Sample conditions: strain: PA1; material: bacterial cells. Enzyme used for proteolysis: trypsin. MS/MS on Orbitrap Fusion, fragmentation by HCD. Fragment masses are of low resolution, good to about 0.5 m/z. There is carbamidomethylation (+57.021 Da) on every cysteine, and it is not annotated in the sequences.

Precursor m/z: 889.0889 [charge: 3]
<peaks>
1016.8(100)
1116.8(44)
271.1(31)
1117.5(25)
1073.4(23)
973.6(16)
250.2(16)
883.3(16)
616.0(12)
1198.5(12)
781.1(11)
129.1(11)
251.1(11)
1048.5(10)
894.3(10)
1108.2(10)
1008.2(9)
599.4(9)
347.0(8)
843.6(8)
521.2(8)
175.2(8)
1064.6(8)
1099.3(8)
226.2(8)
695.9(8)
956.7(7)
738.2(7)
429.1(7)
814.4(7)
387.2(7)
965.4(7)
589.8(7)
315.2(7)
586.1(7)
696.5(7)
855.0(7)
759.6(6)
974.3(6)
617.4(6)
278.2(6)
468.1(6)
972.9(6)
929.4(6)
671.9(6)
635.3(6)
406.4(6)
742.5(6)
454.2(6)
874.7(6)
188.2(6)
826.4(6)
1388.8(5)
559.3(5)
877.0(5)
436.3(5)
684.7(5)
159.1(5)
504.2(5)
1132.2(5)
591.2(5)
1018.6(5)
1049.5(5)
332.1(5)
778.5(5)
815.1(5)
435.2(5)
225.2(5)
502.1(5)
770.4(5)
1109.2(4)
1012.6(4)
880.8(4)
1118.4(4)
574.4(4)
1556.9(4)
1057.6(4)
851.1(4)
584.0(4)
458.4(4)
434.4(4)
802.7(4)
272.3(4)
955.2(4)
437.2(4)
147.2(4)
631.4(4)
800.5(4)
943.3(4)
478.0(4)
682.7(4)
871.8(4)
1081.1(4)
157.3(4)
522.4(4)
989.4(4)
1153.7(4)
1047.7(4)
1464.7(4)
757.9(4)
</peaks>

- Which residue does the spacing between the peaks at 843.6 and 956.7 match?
  With a residue mass of 113.1, leucine or isoleucine (L/I) matches the gap of 113.1.

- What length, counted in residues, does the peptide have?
  Number of residues: 25.

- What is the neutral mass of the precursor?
  2664.245 Da; that is (m/z − 1.00728) times 3.

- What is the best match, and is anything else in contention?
  GVNYSISSACATSNHCIGNAAEIIR (confident)

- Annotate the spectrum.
  1016.8 [y19++], 1116.8 [y21++ or y10+], 271.1 [b3+], 1073.4 [y20++], 883.3 [prec-H2O+++], 1198.5 [y22++], 129.1 [a2+], 894.3 [y16++], 843.6 [y8+], 521.2 [b5+], 175.2 [y1+], 956.7 [y9+], 504.2 [b5-NH3+], 778.5 [y14++]

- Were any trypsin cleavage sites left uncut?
  Zero missed sites.

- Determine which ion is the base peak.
  At m/z 1016.8 the ion is y19++, which denotes the last 19 residues (SSACATSNHCIGNAAEIIR), charge 2+.